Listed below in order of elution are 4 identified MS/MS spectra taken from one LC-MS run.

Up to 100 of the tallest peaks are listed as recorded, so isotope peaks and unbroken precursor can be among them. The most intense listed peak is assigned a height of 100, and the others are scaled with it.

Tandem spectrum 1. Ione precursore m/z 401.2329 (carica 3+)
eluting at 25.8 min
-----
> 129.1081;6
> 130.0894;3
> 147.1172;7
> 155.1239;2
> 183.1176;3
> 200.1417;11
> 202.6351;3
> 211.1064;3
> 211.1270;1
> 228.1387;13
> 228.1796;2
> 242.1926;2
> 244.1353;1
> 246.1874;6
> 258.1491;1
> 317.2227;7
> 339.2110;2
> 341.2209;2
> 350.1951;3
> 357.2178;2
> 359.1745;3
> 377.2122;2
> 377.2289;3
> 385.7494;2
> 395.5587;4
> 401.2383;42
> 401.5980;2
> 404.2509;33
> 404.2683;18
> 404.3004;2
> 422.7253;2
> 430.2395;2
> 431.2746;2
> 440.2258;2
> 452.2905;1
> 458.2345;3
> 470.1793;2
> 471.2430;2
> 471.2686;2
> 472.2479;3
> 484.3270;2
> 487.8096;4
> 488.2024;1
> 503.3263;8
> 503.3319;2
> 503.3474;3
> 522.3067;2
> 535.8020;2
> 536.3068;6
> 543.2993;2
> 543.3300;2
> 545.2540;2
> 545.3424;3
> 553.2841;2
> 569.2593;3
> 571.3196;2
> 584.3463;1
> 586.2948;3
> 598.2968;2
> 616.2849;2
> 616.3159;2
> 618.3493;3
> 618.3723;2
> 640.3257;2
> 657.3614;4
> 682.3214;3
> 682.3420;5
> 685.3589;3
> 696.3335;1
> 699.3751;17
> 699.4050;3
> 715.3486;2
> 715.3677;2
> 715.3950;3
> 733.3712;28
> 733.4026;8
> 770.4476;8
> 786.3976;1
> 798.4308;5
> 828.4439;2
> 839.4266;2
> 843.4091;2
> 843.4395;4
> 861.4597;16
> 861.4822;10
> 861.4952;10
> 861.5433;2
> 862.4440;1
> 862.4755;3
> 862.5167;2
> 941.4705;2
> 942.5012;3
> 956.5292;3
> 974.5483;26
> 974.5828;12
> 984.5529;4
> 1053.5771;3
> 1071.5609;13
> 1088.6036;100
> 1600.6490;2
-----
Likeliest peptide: INIKDDVSAVK [0.99]
Measured neutral mass: 1200.677 Da
Peak identities:
130.0894	y1-NH3
147.1172	y1
200.1417	a2
202.6351	y4++
211.1064	b2-NH3
228.1387	b2
242.1926	internal-IK
244.1353	internal-KD
246.1874	y2
258.1491	internal-VSA
317.2227	y3
341.2209	b3
350.1951	b6++
357.2178	internal-IKD
395.5587	p-NH3+++
401.2383	p+++
404.2509	y4
422.7253	y8-NH3++
452.2905	b4-NH3
458.2345	internal-KDDV
471.2686	internal-NIKD
472.2479	internal-IKDD
503.3263	y5
535.8020	y10-H2O++
536.3068	y10-NH3++
584.3463	b5
618.3493	y6
682.3420	b6-NH3
699.3751	b6
715.3677	y7-H2O
733.3712	y7
770.4476	a7
798.4308	b7
843.4395	y8-H2O
861.4597	y8
956.5292	b9
974.5483	y9
1071.5609	y10-NH3
1088.6036	y10

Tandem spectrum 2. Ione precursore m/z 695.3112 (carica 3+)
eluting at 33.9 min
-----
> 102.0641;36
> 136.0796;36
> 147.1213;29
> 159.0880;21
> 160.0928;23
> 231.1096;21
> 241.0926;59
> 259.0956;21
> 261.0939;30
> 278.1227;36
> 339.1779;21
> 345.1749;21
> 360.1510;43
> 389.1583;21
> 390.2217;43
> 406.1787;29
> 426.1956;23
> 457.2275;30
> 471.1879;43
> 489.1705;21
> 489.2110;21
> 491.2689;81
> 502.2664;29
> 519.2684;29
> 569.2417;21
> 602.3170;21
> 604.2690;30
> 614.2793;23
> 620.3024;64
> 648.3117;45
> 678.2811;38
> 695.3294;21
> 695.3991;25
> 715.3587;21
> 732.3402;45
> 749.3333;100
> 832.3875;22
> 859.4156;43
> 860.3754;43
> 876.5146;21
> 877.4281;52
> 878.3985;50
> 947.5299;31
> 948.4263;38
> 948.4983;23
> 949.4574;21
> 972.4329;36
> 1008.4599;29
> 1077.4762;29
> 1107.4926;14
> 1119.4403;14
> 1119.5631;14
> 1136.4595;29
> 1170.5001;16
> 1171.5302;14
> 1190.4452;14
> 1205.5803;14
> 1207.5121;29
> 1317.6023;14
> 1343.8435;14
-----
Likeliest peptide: YNQLETEEEAQEETGWK [0.99]
Measured neutral mass: 2082.912 Da
Peak identities:
136.0796	a1
259.0956	internal-EE
261.0939	b2-NH3
278.1227	b2
360.1510	internal-ETE
389.1583	b3-NH3
390.2217	y3
406.1787	b3
491.2689	y4
519.2684	b4
602.3170	y5-H2O
620.3024	y5
648.3117	b5
732.3402	b6-NH3
749.3333	b6
859.4156	y7-H2O
860.3754	b7-H2O
877.4281	y7
878.3985	b7
948.4263	y8
1077.4762	y9
1119.4403	b9-NH3
1136.4595	b9
1190.4452	b10-NH3
1207.5121	b10
1317.6023	b11-H2O

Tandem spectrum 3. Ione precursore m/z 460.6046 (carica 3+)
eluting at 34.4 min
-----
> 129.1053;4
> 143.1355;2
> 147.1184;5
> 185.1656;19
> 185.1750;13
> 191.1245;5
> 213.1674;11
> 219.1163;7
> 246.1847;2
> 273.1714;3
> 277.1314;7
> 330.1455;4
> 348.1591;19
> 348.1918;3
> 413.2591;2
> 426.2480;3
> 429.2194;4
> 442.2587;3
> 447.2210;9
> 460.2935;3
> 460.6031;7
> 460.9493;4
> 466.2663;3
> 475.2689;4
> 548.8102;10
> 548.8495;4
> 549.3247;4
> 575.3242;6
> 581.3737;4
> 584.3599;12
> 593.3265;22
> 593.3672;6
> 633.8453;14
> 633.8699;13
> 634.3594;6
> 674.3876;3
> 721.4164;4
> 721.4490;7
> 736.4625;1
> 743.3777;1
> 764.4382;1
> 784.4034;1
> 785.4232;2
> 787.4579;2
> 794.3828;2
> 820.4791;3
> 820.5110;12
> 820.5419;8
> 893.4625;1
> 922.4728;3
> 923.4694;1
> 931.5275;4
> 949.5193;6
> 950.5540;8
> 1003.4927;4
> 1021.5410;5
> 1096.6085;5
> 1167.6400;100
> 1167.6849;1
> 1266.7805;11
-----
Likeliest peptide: IVAFEVKPYSVK [0.99]
Measured neutral mass: 1378.792 Da
Peak identities:
129.1053	y1-H2O
147.1184	y1
185.1656	a2
213.1674	b2
219.1163	internal-AF
246.1847	y2
330.1455	internal-AFE-H2O
348.1591	internal-AFE
413.2591	b4-H2O
447.2210	internal-VAFE
460.6031	p+++
466.2663	y8-H2O++
475.2689	y8++
548.8102	y9++
575.3242	y5-H2O
593.3265	y5
633.8699	y11++
721.4164	y6
787.4579	b7
820.4791	y7
931.5275	y8-H2O
949.5193	y8
1096.6085	y9
1167.6400	y10

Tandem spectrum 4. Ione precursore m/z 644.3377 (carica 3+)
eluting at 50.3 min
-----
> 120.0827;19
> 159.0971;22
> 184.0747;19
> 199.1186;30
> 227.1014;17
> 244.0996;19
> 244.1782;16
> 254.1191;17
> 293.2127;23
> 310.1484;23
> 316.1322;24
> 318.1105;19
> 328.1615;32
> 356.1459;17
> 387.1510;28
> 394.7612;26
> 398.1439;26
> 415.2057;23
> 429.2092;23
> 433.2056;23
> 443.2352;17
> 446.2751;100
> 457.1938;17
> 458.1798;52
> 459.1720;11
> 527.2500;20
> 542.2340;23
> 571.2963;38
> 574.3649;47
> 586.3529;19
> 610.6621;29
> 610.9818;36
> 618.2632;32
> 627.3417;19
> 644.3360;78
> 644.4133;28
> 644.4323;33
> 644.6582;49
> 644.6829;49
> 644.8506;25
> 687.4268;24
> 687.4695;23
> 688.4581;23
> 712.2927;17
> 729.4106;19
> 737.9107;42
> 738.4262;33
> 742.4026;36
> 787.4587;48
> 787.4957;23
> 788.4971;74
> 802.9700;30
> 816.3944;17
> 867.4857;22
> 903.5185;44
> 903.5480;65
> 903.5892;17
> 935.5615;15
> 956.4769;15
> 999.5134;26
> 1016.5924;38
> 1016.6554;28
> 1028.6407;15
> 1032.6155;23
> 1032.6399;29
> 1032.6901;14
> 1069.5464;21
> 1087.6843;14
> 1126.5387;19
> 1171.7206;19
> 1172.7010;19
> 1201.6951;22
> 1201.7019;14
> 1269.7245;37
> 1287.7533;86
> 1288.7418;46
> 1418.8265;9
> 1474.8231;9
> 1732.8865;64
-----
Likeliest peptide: TPEEWSNALDTLKASLR [0.99]
Measured neutral mass: 1929.991 Da
Peak identities:
310.1484	b3-H2O
328.1615	b3
356.1459	internal-PEE
394.7612	y7++
446.2751	y4
457.1938	b4
542.2340	internal-PEEW
574.3649	y5
610.6621	y16+++
644.3360	p+++
687.4695	y6
712.2927	b6-H2O
729.4106	y13-NH3++
737.9107	y13++
788.4971	y7
903.5185	y8
1016.5924	y9
1087.6843	y10
1201.6951	y11
1474.8231	y13
1732.8865	y15

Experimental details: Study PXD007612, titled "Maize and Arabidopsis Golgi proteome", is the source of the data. Species listed for the study: Arabidopsis thaliana and Zea mays. Digest: trypsin. Run on TripleTOF 5600.